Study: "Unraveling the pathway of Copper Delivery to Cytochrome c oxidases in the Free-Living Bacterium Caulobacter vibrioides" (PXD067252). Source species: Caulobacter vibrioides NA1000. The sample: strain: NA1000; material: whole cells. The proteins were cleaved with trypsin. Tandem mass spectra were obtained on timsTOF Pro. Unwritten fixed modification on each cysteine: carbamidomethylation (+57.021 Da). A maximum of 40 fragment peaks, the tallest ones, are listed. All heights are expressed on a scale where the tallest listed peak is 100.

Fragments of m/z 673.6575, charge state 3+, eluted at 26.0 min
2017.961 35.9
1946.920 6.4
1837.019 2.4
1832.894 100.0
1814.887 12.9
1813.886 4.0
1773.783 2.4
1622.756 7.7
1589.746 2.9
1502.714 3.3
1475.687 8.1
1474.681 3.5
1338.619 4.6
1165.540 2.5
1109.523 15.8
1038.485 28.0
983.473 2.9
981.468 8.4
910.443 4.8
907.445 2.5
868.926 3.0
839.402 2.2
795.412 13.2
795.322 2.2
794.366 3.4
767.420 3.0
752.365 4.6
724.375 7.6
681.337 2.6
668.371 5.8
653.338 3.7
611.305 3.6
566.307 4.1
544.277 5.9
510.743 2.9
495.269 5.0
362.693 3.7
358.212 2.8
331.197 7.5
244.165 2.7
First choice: ADPLFHASAAGQ(-nh3)SDSHLSPK, likely, 70%; or another sequence or form, unlikely, 30%
Observed mass: 2017.951 Da
Interpreted peaks:
1832.894	y18
1038.485	b11
1109.523	y11
1814.887	y18-H2O
981.468	b10
1475.687	y15
1622.756	y16
724.375	a7
331.197	y3
544.277	b5
668.371	y6
495.269	int(PLFH)
910.443	b9
1338.619	y14
752.365	b7
566.307	int(PLFHA)
653.338	a6
510.743	b11-H2O++
358.212	int(PLF)
244.165	y2
681.337	b6
839.402	b8